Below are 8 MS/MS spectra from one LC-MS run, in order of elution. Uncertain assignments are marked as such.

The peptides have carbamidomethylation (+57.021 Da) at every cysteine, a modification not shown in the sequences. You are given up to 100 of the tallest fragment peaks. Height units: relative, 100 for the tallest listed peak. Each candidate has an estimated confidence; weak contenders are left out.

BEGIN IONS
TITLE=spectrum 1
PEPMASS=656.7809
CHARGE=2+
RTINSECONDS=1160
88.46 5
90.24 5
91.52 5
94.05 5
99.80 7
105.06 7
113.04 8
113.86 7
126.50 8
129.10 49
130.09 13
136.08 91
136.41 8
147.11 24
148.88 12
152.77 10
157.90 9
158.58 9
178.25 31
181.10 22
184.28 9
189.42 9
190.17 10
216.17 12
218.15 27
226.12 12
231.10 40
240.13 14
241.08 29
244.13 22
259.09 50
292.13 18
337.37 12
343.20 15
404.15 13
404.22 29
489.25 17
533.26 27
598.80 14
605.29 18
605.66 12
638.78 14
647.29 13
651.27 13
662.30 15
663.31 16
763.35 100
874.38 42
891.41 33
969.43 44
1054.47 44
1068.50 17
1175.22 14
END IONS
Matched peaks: y7 (763.35), Y immonium (136.08), b2 (259.09), y1-H2O (129.10), y9 (1054.47), y8-NH3 (874.38), a2 (231.10), y8 (891.41), b2-H2O (241.08), y4 (404.22), y5 (533.26), y2 (218.15), y1 (147.11), YQ internal (292.13), y6 (662.30), y1-NH3 (130.09), b3-H2O (404.15)
Putative peptide: EEYQTEEGEAK, 99%
Modifications: none | Cleavages seen: 8 of 10 | Taxon: Prevotella intermedia | Measured neutral mass: 1311.547 Da | Stretches of unproven order: G8-E9

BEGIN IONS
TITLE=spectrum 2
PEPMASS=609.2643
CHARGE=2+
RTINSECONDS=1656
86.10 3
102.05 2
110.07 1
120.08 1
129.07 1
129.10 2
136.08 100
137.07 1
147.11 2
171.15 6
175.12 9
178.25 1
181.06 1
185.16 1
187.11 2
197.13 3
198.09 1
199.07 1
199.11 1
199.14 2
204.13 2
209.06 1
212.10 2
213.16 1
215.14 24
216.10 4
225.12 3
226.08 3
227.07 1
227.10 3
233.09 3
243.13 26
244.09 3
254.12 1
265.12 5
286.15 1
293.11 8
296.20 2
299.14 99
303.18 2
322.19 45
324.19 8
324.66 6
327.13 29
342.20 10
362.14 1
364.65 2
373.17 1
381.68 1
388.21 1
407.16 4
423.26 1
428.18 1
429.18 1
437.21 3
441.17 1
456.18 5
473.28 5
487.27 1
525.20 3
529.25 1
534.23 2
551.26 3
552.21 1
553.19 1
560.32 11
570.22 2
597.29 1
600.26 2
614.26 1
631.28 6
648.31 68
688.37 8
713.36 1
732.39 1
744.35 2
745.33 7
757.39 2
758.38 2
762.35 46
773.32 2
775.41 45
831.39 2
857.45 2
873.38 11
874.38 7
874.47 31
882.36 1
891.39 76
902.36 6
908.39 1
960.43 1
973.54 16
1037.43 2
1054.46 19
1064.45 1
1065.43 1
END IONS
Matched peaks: Y immonium (136.08), a2 (299.14), y7 (891.39), y5 (648.31), y6 (762.35), y2 (322.19), b2 (327.13), y8 (1054.46), y7-H2O (873.38), y1 (175.12), YE internal (293.11), y7-NH3 (874.38), y6-NH3 (745.33), y5-NH3 (631.28), y5++ (324.66), b3 (456.18), YE-CO internal (265.12), EN-CO internal (216.10), YEN internal (407.16), EN-H2O internal (226.08), y3 (437.21), y4 (551.26), EN internal (244.09), y4-NH3 (534.23), NP internal (212.10), E immonium (102.05), b4 (570.22), y6-H2O (744.35), y8-NH3 (1037.43), p-H2O++ (600.26), NPND internal (441.17), y6++ (381.68), a3 (428.18), y6-NH3++ (373.17), F immonium (120.08), b4-NH3 (553.19), b4-H2O (552.21)
Putative peptide: YYENPNDFR, 99%
Modifications: none | Cleavages seen: 8 of 8 | Measured neutral mass: 1216.514 Da | Stretches of unproven order: none
Likely co-fragmented peptide: EIVVSQSGIQR (2+), giving b2 (243.13), y2 (303.18), b3 (342.20), y4 (473.28), y5 (560.32), y6 (688.37), y7 (775.41), y8 (874.47), y9 (973.54)

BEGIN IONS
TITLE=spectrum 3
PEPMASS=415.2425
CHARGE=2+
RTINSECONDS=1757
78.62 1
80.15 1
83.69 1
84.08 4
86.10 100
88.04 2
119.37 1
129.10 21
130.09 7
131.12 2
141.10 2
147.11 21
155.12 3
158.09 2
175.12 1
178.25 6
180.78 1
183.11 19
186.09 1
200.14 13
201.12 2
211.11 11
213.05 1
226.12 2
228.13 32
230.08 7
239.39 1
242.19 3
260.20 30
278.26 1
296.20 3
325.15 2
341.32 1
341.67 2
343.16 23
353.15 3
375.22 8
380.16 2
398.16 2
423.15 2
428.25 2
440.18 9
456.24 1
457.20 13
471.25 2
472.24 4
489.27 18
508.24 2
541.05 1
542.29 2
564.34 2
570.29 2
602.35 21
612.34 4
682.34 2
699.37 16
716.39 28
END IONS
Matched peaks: L/I immonium (86.10), b2 (228.13), y2 (260.20), y6 (716.39), IND internal (343.16), y5 (602.35), y1-H2O (129.10), y1 (147.11), y4 (489.27), y6-NH3 (699.37), NIND internal (457.20), a2 (200.14), b2-NH3 (211.11), y3 (375.22), ND internal (230.08), y1-NH3 (130.09), K-NH3 immonium (84.08), y4-NH3 (472.24), y2-H2O (242.19), a5 (542.29), b5 (570.29), y4-H2O (471.25), D immonium (88.04), INDI internal (456.24)
Putative peptide: LNINDIK, 99%
Modifications: none | Cleavages seen: 6 of 6 | Measured neutral mass: 828.470 Da | Stretches of unproven order: none

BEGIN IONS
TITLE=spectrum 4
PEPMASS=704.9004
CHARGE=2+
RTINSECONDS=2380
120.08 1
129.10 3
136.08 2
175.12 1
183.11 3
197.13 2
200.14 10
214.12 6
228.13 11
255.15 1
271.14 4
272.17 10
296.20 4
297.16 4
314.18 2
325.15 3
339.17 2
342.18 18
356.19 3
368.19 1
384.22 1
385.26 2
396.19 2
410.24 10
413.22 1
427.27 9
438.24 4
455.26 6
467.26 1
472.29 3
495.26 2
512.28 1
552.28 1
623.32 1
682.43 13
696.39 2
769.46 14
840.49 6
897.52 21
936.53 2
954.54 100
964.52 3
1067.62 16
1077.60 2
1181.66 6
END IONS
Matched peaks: y10 (954.54), y9 (897.52), b4 (342.18), y11 (1067.62), y7 (769.46), y6 (682.43), b3 (228.13), a3 (200.14), y2 (272.17), a5 (427.27), b5 (455.26), y12 (1181.66), VN internal (214.12), y8 (840.49), GVN internal (271.14), b5-NH3 (438.24), b4-NH3 (325.15), y4 (472.29), p-NH3++ (696.39), y3 (385.26), b6-NH3 (495.26), a4 (314.18), y10-H2O (936.53), GVNI internal (384.22), y1 (175.12), b7-NH3 (552.28), b8-NH3 (623.32), b6 (512.28), y2-NH3 (255.15)
Putative peptide: AGVNIGGASPLSIPR, 99%
Modifications: none | Cleavages seen: 11 of 14 | Measured neutral mass: 1407.786 Da | Stretches of unproven order: A1-V3, P10-L11

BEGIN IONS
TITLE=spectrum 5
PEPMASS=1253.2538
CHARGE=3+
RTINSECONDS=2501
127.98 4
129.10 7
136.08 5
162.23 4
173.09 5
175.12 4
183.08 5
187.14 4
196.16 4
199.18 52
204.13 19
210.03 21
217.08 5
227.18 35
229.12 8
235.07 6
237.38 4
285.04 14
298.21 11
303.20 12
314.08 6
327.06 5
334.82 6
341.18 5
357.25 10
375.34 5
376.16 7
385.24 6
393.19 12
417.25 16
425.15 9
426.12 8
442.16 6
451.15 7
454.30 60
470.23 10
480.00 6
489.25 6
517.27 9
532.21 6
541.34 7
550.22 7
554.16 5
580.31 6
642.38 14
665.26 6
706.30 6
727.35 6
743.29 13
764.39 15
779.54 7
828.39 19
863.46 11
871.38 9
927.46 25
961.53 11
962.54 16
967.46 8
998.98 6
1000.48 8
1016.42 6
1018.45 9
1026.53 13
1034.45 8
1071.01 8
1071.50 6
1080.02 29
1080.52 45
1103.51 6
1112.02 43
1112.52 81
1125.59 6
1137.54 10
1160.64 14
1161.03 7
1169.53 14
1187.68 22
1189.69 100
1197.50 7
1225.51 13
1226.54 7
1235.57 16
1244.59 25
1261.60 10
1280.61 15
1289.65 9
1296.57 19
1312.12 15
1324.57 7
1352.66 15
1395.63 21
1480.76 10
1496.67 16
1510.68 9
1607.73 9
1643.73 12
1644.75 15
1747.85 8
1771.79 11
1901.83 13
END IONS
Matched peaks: y19++ isotope (1112.52), a2 (199.18), y19-CH4SO++ isotope (1080.52), y19++ (1112.02), b2 (227.18), y19-CH4SO++ (1080.02), y8 (927.46), y7 (828.39), y2 (204.13), y4 (417.25), y9-CH4SO (962.54), y11 (1352.66), y23++ (1312.12), y7-CH4SO (764.39), y20++ (1169.53), y9 (1026.53), y29++ (1643.73), y3 (303.20), b3 (298.21), y8-CH4SO (863.46), y20-CH4SO++ (1137.54), y22++ (1261.60), y12 (1480.76), a4 (357.25), b10-H2O (1018.45), M(ox)YN internal (425.15), y20-NH3++ (1161.03), y1-H2O (129.10), SM(ox)SE internal (451.15), y10-CH4SO (1125.59), y19-NH3++ (1103.51), y17++ (998.98), y5 (580.31), y6 (727.35), b4 (385.24), Y immonium (136.08)
Putative peptide: LIASSNSM(ox)SEVTAIDPEGTENDKYYVVTM(ox)YNVGK, 99%
Modifications: oxidation on M8 and oxidation on M29 | Cleavages seen: 19 of 33 | Measured neutral mass: 3756.740 Da | Stretches of unproven order: N6-V11, A13-I14, P16-E17, G18-D22, G33-K34

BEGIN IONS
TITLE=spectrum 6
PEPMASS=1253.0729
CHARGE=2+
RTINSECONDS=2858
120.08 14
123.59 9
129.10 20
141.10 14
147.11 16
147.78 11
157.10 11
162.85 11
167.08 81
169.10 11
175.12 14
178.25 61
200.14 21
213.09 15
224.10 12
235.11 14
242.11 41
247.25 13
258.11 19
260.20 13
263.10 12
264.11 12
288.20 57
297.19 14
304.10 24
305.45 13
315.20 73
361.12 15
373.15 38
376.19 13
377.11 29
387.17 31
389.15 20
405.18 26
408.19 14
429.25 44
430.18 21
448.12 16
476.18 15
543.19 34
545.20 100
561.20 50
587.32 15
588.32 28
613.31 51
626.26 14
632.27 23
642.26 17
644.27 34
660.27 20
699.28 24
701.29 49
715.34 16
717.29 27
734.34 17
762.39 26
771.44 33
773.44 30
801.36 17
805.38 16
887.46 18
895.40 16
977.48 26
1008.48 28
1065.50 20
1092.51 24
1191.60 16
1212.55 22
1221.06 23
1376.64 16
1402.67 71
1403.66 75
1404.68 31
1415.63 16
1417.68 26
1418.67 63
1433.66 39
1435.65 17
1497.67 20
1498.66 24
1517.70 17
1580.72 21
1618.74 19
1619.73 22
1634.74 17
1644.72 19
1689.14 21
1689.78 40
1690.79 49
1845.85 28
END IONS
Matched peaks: y14-CH4SO (1433.66), b8 (1008.48), p-CH4SO++ (1221.06), y11 (1212.55), y15-CH4SO (1580.72), b2 (200.14), y14 (1497.67), b9 (1065.50), y1-H2O (129.10), y15 (1644.72), y13-CH4SO (1376.64), y1 (147.11), b6-H2O (715.34), F immonium (120.08), y2 (260.20)
Putative peptide: AKEQFEQFGPMMGLSNM(ox)GDMIK, 50% or AKEQFEQFGPMMGLSNMGDM(ox)IK, 25% or AKEQFEQFGPMM(ox)GLSNMGDMIK, 10%
The doubt is over which residue is modified.
Measured neutral mass: 2504.131 Da

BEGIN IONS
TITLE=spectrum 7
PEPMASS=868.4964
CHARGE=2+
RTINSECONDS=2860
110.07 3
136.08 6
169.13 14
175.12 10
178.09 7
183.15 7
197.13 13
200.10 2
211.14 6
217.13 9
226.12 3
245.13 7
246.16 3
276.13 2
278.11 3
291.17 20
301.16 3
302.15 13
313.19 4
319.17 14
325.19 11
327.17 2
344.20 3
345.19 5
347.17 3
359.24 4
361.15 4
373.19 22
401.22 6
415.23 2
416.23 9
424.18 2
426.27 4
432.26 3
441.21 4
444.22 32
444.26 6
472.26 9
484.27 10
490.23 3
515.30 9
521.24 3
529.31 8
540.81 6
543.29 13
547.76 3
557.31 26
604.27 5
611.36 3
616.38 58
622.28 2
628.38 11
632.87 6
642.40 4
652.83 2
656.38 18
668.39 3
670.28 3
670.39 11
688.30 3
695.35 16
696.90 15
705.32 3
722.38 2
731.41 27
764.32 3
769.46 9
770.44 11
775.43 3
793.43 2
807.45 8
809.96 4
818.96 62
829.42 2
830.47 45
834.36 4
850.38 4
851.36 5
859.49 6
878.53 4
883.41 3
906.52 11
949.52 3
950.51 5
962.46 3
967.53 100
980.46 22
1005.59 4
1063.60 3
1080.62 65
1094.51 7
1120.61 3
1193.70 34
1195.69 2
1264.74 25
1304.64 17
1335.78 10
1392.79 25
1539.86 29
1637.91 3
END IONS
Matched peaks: y9 (967.53), y10 (1080.62), y16++ (818.96), y6 (616.38), y8 (830.47), y11 (1193.70), PFGAA internal (444.22), y15 (1539.86), y7 (731.41), PFGAAL internal (557.31), y12 (1264.74), y14 (1392.79), PFGA internal (373.19), b7 (656.38), y14++ (696.90), a2 (169.13), b2 (197.13), b6 (543.29), PFG internal (302.15), b9 (906.52), y15++ (770.44), a7 (628.38), y1 (175.12), y9++ (484.27), y13 (1335.78), a6 (515.30), b5 (472.26), PF-CO internal (217.13), b8 (769.46), PF internal (245.13), p-H2O++ (859.49), b4 (401.22), a5 (444.26), y12++ (632.87), y10++ (540.81), y9-NH3 (950.51), a9 (878.53), b10 (1005.59), y3 (359.24), GAAL internal (313.19), y16-H2O++ (809.96), FGAA internal (347.17), y2 (246.16), b3 (344.20), y9-H2O (949.52), y10-NH3 (1063.60), b11 (1120.61), H immonium (110.07), y13++ (668.39), FGA internal (276.13), GAA internal (200.10)
Putative peptide: VPFGAALLHVDGSLLAR, 99%
Modifications: none | Cleavages seen: 14 of 16 | Measured neutral mass: 1734.978 Da | Stretches of unproven order: G12-L14

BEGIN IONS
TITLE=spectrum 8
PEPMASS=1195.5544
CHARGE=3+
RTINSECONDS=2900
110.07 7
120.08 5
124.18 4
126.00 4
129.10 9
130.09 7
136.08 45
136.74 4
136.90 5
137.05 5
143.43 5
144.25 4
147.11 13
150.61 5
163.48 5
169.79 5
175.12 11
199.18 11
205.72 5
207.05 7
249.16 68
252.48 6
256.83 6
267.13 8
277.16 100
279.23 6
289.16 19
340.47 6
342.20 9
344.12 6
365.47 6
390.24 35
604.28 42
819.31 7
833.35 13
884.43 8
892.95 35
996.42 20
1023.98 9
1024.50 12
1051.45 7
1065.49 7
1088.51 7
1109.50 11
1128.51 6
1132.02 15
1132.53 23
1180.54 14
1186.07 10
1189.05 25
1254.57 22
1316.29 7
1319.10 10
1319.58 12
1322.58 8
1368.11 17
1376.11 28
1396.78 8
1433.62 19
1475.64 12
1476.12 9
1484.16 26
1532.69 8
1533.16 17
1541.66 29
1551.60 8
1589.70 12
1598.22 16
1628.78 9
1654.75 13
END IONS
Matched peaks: b2 (277.16), a2 (249.16), Y immonium (136.08), y4 (604.28), b3 (390.24), y15++ (892.95), y26++ (1541.66), y23++ (1376.11), y25++ (1484.16), y20++ (1189.05), y19++ isotope (1132.53), y21++ (1254.57), y8 (996.42), y2 (289.16), y24++ (1433.62), y26-NH3++ (1533.16), y27++ (1598.22), y19++ (1132.02), y10 (1180.54), y28++ (1654.75), y7 (833.35), y25-NH3++ (1475.64), y27-NH3++ (1589.70), y9 (1109.50), y1 (175.12), y22++ (1319.10), LLD internal (342.20), y14 (1628.78), b11 (1322.58), y15-NH3++ (884.43), y18++ (1088.51), H immonium (110.07), F immonium (120.08)
Putative peptide: LYLLDTDNEMNSEFDRPITHALYGGDWENR, 99%
Modifications: none | Cleavages seen: 20 of 29 | Measured neutral mass: 3583.641 Da | Stretches of unproven order: L1-Y2, E13-D15, P17-H20, G24-D26, W27-E28

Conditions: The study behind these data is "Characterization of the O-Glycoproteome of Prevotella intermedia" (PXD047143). The sample is from Prevotella intermedia ATCC 25611 = DSM 20706. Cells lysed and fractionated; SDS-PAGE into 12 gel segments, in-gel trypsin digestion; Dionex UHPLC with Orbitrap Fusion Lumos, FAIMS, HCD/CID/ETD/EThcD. Sample details: strain: ATCC 25611. The proteins underwent trypsin digestion. MS instrument: Orbitrap Fusion Lumos.